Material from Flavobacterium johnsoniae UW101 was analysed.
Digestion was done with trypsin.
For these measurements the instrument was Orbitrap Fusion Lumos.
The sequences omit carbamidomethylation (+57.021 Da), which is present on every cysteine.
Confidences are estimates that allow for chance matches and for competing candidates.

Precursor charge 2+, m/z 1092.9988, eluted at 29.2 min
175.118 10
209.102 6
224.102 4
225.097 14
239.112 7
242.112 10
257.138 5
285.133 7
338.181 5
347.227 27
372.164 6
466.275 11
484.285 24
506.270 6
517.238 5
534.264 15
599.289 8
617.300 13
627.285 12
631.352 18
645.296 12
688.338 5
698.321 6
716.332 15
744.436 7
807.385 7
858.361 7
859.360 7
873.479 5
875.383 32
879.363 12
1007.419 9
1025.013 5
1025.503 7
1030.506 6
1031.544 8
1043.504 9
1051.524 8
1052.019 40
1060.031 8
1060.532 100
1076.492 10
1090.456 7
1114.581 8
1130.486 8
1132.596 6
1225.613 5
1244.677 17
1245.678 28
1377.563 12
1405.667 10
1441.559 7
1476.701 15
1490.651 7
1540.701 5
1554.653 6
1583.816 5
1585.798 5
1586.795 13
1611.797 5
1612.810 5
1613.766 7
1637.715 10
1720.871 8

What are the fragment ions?
347.227 y3, 484.285 y4, 631.352 y5, 744.436 y6, 873.479 y7, 1031.544 y9, 1540.701 y13, 645.296 b6, 716.332 b7, 879.363 b8, 1007.419 b9, 1441.559 b13, 1554.653 b14, 466.275 y4-H2O, 1114.581 y10-CH4SO, 1405.667 y12-CH4SO, 1476.701 y13-CH4SO, 1613.766 y14-CH4SO, 242.112 b3-H2O, 627.285 b6-H2O, 698.321 b7-H2O, 1090.456 b10-CH4SO, 1377.563 b13-CH4SO, 1490.651 b14-CH4SO, 1637.715 b15-CH4SO, 617.300 a6, 688.338 a7, 338.181 HSL internal, 372.164 FHS internal

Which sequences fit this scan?
ATSFTHAM[Dioxidation]QM[Oxidation]GTEIFHSLK [0.90]

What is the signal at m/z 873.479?
m/z 873.479 represents y7, namely the last 7 residues (EIFHSLK), charge 1+.

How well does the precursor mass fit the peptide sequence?
Referenced to the computed m/z of 1093.0063, the error is -6.8 ppm.